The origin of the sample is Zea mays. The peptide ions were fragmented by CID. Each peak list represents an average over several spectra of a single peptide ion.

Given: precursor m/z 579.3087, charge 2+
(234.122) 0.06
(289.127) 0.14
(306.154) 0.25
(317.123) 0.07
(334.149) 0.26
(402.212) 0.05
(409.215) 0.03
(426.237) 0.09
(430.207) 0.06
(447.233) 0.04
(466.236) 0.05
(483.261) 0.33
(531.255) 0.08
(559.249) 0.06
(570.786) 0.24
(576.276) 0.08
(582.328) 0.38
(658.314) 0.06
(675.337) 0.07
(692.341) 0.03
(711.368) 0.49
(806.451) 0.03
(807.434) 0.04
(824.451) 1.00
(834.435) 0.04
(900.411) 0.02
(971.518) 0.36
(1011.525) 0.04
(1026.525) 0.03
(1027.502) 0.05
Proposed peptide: WFLEVGPGPR [secure]
Modified residues: none; Chemical formula: C56H80N14O13; Intensity explained: 81%; Cleavages seen: 6 of 9; Order taken from the database: P7-R10
Identified fragments:
(234.122) 0.06 ?
(289.127) 0.14 ?
(306.154) 0.25 a2+
(317.123) 0.07 ?
(334.149) 0.26 b2+
(402.212) 0.05 ?
(409.215) 0.03 y4-NH3+
(426.237) 0.09 y4+
(430.207) 0.06 ?
(447.233) 0.04 b3+
(466.236) 0.05 y5-NH3+
(483.261) 0.33 y5+
(531.255) 0.08 ?
(559.249) 0.06 ?
(570.786) 0.24 parent-NH3++
(576.276) 0.08 b4+
(582.328) 0.38 y6+
(658.314) 0.06 ?
(675.337) 0.07 b5+
(692.341) 0.03 ?
(711.368) 0.49 y7+
(806.451) 0.03 ?
(807.434) 0.04 ?
(824.451) 1.00 y8+
(834.435) 0.04 ?
(900.411) 0.02 ?
(971.518) 0.36 y9+
(1011.525) 0.04 ?
(1026.525) 0.03 ?
(1027.502) 0.05 ?